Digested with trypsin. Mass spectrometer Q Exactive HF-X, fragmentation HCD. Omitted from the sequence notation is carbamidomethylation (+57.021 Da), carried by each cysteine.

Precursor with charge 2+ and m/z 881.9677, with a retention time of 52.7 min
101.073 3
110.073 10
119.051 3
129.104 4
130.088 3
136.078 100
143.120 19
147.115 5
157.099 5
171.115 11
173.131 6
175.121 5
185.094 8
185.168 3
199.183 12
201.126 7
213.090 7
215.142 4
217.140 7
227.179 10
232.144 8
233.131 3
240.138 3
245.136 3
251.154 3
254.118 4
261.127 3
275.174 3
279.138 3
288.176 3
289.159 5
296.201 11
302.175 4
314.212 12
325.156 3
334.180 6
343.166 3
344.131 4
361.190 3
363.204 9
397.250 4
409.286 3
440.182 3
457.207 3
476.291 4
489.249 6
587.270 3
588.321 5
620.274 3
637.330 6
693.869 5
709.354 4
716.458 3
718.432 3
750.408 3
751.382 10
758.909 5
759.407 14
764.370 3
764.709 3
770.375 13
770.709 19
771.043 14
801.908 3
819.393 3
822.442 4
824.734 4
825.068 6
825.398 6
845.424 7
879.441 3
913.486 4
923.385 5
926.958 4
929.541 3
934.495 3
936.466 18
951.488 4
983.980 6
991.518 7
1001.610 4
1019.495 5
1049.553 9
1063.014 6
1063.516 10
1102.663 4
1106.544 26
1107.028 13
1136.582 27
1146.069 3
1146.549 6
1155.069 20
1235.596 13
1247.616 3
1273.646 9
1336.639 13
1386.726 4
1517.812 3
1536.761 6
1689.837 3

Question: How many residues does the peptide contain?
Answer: Residues: 16.

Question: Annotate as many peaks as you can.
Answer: y1 = 175.121, y3 = 363.204, y4 = 476.291, y8 = 934.495, y9 = 991.518, y10 = 1106.544, y11 = 1235.596, y12 = 1336.639, y14 = 1536.761, b2 = 227.179, b3 = 314.212, b3-H2O = 296.201, b4-H2O = 409.286, a2 = 199.183

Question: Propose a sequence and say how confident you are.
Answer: ILSLTEN(+0.98)GTDEIISTR, 99%